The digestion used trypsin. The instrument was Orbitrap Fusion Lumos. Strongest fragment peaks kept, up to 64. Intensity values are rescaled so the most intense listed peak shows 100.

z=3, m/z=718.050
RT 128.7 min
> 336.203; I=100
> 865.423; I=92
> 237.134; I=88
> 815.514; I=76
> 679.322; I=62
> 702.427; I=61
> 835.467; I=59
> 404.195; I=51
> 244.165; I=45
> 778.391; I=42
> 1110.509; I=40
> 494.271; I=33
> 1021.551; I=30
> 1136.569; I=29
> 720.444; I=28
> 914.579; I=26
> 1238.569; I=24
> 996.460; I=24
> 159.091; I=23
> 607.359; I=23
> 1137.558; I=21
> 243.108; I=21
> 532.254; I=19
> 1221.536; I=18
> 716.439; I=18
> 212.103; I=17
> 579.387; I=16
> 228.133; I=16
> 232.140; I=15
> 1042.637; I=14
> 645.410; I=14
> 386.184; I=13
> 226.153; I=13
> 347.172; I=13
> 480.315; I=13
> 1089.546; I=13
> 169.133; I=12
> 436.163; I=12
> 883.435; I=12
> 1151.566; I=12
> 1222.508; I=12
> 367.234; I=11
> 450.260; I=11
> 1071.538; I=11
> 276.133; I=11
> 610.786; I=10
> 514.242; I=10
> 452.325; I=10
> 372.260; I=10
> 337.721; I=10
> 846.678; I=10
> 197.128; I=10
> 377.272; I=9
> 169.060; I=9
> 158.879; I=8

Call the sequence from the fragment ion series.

Charge 3+ and m/z 718.050 put the neutral mass of the precursor at 2151.128 Da.

For the y series, read from the C-terminus and start from water plus a proton (19.018):
y2 244.165: +225.147 = a gap consistent with K + P
y3 404.195: +160.030 = C(+57.02)
y4 532.254: +128.059 = Q
y5 679.322: +147.068 = F
y6 778.391: +99.069 = V
y7 865.423: +87.032 = S
y8 996.460: +131.037 = M
y9 1110.509: +114.049 = N
y10 1238.569: +128.060 = Q
Gap from the last y ion to MH+: 913.57 = a gap of unknown composition

b ions in order from the N-terminus, measured from a proton (1.007):
b2 237.134: +236.127 = a gap consistent with H + V
b3 336.203: +99.069 = V
b 645.410: +309.207 = a gap of unknown composition
b 702.427: +57.017 = G
b 815.514: +113.087 = L/I
b 914.579: +99.065 = V
b 1042.637: +128.058 = Q

That gives [gap 236.127]V[gap 309.207]GLVQNMSVFQC(cam)[gap 225.147]; these steps do not settle the rest. I and L are not distinguished.

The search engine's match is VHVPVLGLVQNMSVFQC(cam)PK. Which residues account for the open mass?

236.127 Da is VH, whose residues add up to 236.127.
309.207 Da is PVL, whose residues add up to 309.205.
225.147 Da is PK, whose residues add up to 225.148.
Whole peptide: calculated 2151.133 Da, measured 2151.128.

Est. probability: 99%
Identified fragments:
244.165,y2
404.195,y3
532.254,y4
679.322,y5
778.391,y6
865.423,y7
996.460,y8
1110.509,y9
1238.569,y10
237.134,b2
336.203,b3
645.410,b6
702.427,b7
815.514,b8
914.579,b9
1042.637,b10
226.153,y2-H2O
386.184,y3-H2O
514.242,y4-H2O
1221.536,y10-NH3
610.786,y10-H2O^2
169.133,internal VP-CO
197.128,internal VP
228.133,internal VQ
243.108,internal QN
276.133,internal FQ
367.234,internal PVLG
436.163,internal FQC(cam)
480.315,internal PVLGL
579.387,internal PVLGLV